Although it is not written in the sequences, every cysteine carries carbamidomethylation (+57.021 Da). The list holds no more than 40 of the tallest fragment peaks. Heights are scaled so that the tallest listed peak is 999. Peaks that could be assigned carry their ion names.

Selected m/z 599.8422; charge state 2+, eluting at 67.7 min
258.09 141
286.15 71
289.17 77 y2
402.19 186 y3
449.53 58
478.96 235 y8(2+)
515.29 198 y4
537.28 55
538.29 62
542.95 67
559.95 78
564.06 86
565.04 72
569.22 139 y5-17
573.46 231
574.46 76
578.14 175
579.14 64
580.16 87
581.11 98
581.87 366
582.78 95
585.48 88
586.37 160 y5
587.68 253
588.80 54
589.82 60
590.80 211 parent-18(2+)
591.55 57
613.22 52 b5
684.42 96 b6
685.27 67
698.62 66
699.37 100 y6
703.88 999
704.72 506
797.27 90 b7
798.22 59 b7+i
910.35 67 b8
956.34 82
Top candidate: LEQELAILNR
Est. probability: 0.50
Lower-ranked matches: LEQEIAILNR - 0.50
These differ only by I and L, which have the same mass.

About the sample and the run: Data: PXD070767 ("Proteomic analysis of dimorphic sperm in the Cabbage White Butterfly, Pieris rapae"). Sample: Pieris rapae rapae. Cleavage enzyme: trypsin. Instrument and fragmentation method: Orbitrap Fusion Lumos, CID. Fragment masses are of low resolution, good to about 0.5 m/z.